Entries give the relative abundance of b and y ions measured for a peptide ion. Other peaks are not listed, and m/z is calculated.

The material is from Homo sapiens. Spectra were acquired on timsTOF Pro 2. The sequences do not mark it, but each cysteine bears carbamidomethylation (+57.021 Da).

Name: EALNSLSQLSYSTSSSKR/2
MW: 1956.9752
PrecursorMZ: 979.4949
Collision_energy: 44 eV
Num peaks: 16
303.214 36 y2
477.278 97 y4
515.246 15 b5
564.310 69 y5
628.330 46 b6
665.358 15 y6
752.390 100 y7
843.421 51 b8
915.453 63 y8
956.505 37 b9
1002.485 79 y9
1043.537 49 b10
1115.569 46 y10
1243.628 52 y11
1330.660 34 y12
1443.744 43 y13

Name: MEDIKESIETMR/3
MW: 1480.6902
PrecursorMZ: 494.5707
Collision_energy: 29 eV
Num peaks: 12
306.159 89 y2
376.117 38 b3
407.207 25 y3
497.255 46 y8²⁺
536.250 100 y4
553.797 64 y9²⁺
617.296 69 b5
675.832 22 y11²⁺
736.366 39 y6
833.371 10 b7
865.408 58 y7
993.503 10 y8

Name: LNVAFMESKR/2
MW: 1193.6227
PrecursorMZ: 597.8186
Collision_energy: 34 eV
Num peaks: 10
228.134 32 b2
327.203 44 b3
390.246 11 y3
398.240 84 b4
519.289 35 y4
650.329 100 y5
797.397 62 y6
868.435 10 y7
967.503 39 y8
1081.546 47 y9

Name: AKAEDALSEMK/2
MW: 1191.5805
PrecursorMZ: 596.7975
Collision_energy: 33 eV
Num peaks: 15
200.139 22 b2
271.176 40 b3
278.153 58 y2
400.219 36 b4
407.196 38 y3
494.228 39 y4
515.246 9 b5
586.283 96 b6
607.312 37 y5
678.349 33 y6
793.376 100 y7
915.442 29 b9
922.419 54 y8
993.456 87 y9
1046.482 9 b10

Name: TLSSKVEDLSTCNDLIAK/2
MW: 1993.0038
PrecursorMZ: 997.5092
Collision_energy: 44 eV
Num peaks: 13
218.150 24 y2
444.318 100 y4
517.298 39 b5
616.366 11 b6
745.409 23 b7
860.436 44 b8
973.520 86 b9
1021.498 42 y9
1134.582 48 y10
1249.609 29 y11
1378.652 43 y12
1477.720 18 y13
1692.847 10 y15